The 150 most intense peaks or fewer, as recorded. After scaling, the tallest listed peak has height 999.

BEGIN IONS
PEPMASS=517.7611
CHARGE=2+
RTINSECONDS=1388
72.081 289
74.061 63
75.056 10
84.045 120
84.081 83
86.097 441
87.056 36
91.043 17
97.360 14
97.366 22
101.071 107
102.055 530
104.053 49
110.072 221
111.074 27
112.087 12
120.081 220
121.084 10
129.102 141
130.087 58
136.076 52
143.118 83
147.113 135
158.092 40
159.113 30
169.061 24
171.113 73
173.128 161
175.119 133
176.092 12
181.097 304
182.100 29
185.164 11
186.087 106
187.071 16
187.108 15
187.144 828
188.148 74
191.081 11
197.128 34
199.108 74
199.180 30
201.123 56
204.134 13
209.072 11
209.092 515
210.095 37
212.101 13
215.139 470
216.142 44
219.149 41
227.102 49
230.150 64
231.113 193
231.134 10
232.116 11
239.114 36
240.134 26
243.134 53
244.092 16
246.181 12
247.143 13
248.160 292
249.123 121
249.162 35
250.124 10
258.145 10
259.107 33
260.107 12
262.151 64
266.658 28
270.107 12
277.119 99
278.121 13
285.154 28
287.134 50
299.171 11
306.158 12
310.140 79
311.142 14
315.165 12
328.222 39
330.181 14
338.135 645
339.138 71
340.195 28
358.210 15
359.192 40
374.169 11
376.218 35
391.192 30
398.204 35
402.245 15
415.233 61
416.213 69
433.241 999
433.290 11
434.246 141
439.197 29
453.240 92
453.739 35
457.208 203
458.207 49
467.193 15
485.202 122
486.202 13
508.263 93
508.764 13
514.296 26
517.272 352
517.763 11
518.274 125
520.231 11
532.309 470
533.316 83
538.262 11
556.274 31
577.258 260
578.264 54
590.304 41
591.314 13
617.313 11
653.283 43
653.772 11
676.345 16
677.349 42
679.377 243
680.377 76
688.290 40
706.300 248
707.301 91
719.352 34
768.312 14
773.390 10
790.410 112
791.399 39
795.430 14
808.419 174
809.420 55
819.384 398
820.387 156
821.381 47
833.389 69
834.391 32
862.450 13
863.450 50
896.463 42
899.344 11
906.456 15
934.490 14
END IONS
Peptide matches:
1. EPEFVGQTK | firm, 99%
Modifications: none
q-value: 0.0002
Protein: DNA topoisomerase 4 subunit B (parE, A1B339)
Taxon: Paracoccus denitrificans
Precursor neutral mass: 1033.508 Da
Ions assigned:
mz,ion
147.113,y1
248.160,y2
376.218,y3
433.241,y4
532.309,y5
266.658,y5++
679.377,y6
340.195,y6++
808.419,y7
453.240,y8++
227.102,b2
129.102,y1-H2O
130.087,y1-NH3
230.150,y2-H2O
231.134,y2-NH3
358.210,y3-H2O
359.192,y3-NH3
415.233,y4-H2O
416.213,y4-NH3
514.296,y5-H2O
258.145,y5-NH3++
790.410,y7-H2O
791.399,y7-NH3
209.092,b2-H2O
338.135,b3-H2O
485.202,b4-H2O
102.055,a1
199.108,a2
517.763,precursor++
158.092,GQ-CO internal
186.087,GQ internal
219.149,FV-CO internal
247.143,FV internal
249.123,EF-CO internal
259.107,EF-H2O internal
277.119,EF internal
285.154,VGQ internal
287.134,GQT internal
374.169,PEF internal
72.081,imm. V
74.061,imm. T
84.045,imm. E-H2O
84.081,imm. K-NH3
101.071,imm. Q
120.081,imm. F
121.084,imm. F isotope
210.095,b2-H2O isotope
249.162,y2 isotope
250.124,EF-CO internal isotope
260.107,EF-H2O internal isotope
278.121,EF internal isotope
339.138,b3-H2O isotope
434.246,y4 isotope
453.739,y8++ isotope
486.202,b4-H2O isotope
533.316,y5 isotope
680.377,y6 isotope
809.420,y7 isotope
Likely also present: TLLEGEESR [z=2] - y1 175.119, b2 215.139, y2 262.151, b3 328.222, y3 391.192, y5 577.258, y6 706.300, y7 819.384

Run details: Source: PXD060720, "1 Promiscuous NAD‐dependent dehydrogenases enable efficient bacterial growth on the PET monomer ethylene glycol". Taxon: Paracoccus denitrificans SD1. Sample details: material: cells. The digest was prepared with trypsin. Instrument: Orbitrap Exploris 480 (fragmentation by HCD).